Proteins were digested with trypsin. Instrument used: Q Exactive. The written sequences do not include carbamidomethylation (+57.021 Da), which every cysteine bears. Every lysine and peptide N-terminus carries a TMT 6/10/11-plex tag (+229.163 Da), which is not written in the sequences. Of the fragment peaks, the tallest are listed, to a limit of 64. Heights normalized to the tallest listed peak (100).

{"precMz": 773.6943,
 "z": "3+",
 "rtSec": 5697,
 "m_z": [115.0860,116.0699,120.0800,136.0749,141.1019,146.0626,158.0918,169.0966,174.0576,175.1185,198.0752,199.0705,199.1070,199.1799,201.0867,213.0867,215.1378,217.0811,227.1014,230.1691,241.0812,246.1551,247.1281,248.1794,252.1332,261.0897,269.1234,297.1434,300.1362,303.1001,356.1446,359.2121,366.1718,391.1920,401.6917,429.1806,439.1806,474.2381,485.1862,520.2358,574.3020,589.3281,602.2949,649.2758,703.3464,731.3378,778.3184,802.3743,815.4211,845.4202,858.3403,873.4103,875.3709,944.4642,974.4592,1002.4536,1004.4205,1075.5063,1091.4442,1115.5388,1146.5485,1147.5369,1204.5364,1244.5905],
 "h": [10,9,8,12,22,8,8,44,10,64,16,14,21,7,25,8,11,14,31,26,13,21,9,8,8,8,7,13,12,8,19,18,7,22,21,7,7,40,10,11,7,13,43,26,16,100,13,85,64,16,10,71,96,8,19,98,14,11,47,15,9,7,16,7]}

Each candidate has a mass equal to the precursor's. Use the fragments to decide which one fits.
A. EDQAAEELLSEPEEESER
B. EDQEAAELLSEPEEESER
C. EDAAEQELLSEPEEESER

Answer: B, EDQEAAELLSEPEEESER.

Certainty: 99%
Assigned peaks: 158.09 y1-NH3, 175.12 y1, 199.07 internal-SE-H2O, 199.11 internal-EP-CO, 201.09 internal-EA, 217.08 internal-SE, 227.10 internal-EP, 230.17 whole tag, 356.14 internal-EPE, 359.21 b1, 391.19 y3, 429.18 y7-H2O++, 474.24 b2, 485.19 internal-EPEE, 520.24 y4, 574.30 a3, 602.29 b3, 649.28 y5, 703.35 a4, 731.34 b4, 778.32 y6, 802.37 b5, 845.42 a6, 858.34 y7-NH3, 873.41 b6, 875.37 y7, 974.46 a7, 1002.45 b7, 1004.42 y8, 1091.44 y9, 1115.54 b8, 1204.54 y10